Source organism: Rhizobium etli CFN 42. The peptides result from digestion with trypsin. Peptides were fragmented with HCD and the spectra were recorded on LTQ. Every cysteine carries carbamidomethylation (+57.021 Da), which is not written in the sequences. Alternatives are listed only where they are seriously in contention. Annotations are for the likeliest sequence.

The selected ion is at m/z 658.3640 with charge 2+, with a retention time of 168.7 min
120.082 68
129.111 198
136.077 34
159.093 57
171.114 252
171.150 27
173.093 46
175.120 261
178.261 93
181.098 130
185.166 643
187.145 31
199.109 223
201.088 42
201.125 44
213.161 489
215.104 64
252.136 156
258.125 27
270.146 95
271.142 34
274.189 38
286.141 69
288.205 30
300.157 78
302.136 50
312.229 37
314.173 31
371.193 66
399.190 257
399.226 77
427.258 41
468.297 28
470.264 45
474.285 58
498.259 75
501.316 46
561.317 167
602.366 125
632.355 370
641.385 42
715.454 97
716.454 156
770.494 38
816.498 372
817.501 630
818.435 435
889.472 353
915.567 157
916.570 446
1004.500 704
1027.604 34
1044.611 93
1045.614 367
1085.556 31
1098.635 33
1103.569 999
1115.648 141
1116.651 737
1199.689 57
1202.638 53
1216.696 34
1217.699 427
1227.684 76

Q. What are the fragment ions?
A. y1 (175.12), y2 (288.21), y3 (474.29), y4 (561.32), y5 (632.36), y6 (818.44), y7 (889.47), y8 (1004.50), y9 (1103.57), y10 (1202.64), b2 (213.16), b3 (312.23), b4 (427.26), y9-H2O (1085.56), a2 (185.17), VD internal (215.10), AW internal (258.13), VDA internal (286.14), VVD internal (314.17), imm. W (159.09)

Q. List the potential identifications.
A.
- LVVDAWASWIR (near certain, 99%)

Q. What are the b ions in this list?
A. b2, b3 and b4.

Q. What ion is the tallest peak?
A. For m/z 1103.569, the assignment is y9: the last 9 residues (VDAWASWIR), charge 1+.

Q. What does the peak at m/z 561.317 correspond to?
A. The peak at m/z 561.317 is assigned to y4, which represents the last 4 residues (SWIR), charge 1+.

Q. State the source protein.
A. Beta-D-glucoside glucohydrolase (RHE_PD00043, Q8KKX3), residues 465 to 475.